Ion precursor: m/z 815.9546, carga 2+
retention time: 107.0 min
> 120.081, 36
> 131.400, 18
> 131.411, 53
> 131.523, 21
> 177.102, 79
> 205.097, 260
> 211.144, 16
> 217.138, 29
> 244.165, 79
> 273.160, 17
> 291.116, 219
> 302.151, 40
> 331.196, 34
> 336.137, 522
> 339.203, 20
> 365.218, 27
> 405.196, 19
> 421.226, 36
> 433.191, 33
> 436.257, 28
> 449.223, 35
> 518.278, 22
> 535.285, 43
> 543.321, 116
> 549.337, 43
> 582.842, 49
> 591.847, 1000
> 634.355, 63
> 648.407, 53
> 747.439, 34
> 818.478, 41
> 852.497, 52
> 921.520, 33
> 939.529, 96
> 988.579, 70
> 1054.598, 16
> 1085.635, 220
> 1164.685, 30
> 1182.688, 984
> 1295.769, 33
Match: GFMLPPGLAIVGFSPK (high, 99%)
Modified residues: none
Formula: C79H123N17O18S
Precursor error: -0.4 ppm
Matched intensity: 84%
Protein: L-aspartate--glyoxylate aminotransferase (bhcA, A1B8Z3)
Protein positions: 197-212
Precursor neutral mass: 1629.895 Da
Order taken from the database: G1-F2, G7-L8, G12-F13, P15-K16
Assigned peaks: 120.081: immonium F | 177.102: a2 | 205.097: b2 | 211.144: internal-LP | 244.165: y2 | 331.196: y3 | 336.137: b3 | 339.203: internal-PGLA | 365.218: internal-LPPG | 421.226: a4 | 436.257: internal-PPGLA | 449.223: b4 | 535.285: y5 | 543.321: y11++ | 549.337: internal-PPGLAI | 582.842: y12-H2O++ | 591.847: y12++ | 634.355: y6 | 747.439: y7 | 818.478: y8 | 988.579: y10 | 1085.635: y11 | 1164.685: y12-H2O | 1182.688: y12 | 1295.769: y13

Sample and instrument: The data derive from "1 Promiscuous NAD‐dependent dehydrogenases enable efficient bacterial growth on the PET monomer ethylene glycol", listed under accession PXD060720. Species of origin: Paracoccus denitrificans SD1. The proteins were cleaved with trypsin. Precursors were fragmented using HCD; instrument: Orbitrap Exploris 480.